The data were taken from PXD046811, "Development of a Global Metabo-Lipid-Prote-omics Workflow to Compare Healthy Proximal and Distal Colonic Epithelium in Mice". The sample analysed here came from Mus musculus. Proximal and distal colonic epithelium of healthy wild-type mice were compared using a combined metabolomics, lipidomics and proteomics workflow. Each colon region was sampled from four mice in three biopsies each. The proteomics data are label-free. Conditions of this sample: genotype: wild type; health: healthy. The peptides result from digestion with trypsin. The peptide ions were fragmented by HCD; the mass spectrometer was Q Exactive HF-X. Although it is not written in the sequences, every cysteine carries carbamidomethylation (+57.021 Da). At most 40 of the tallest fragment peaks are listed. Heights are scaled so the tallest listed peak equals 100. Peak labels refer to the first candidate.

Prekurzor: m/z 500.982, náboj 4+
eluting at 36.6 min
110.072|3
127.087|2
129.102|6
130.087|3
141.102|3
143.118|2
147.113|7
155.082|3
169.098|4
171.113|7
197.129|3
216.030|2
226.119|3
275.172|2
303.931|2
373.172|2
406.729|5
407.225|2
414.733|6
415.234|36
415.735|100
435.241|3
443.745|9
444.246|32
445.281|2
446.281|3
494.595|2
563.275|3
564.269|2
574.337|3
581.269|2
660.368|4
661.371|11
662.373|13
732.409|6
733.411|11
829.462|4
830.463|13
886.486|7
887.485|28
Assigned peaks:
- 147.113: y1
- 563.275: y10++
- 373.172: b7++
- 129.102: y1-H2O
- 130.087: y1-NH3
- 110.072: immonium H
Top candidate: GQHEVHGMPSANAHNTWK
ID confidence: toss-up, 60%
Runners-up: none